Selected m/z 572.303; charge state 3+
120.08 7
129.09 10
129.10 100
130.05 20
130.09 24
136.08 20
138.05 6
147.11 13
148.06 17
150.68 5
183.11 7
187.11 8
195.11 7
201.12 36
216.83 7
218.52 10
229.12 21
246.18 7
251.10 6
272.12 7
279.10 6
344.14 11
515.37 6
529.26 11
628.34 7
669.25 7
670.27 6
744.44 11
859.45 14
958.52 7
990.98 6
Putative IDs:
- DGVKEVEVDNDRIVK | 99%
PTMs: none | Monoisotopic mass: 1713.8897 Da | Intensity explained: 51% | Cleavages seen: 9 of 14 | Neutral mass: 1713.887 Da | Residues the ladder does not order: D1-V3, K4-E5, N10-D11, R12-I13
Annotation:
y1-H2O: 129.10
y1-NH3: 130.09
y1: 147.11
y2: 246.18
b3: 272.12
EVD internal: 344.14
y4: 515.37
b5: 529.26
b6: 628.34
y6: 744.44
y7: 859.45
y8: 958.52

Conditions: Recorded for this sample: material: conidial surface peptides (trypsin shaving); medium: potato dextrose agar. The digesting enzyme was trypsin. Acquisition was done on Q Exactive HF.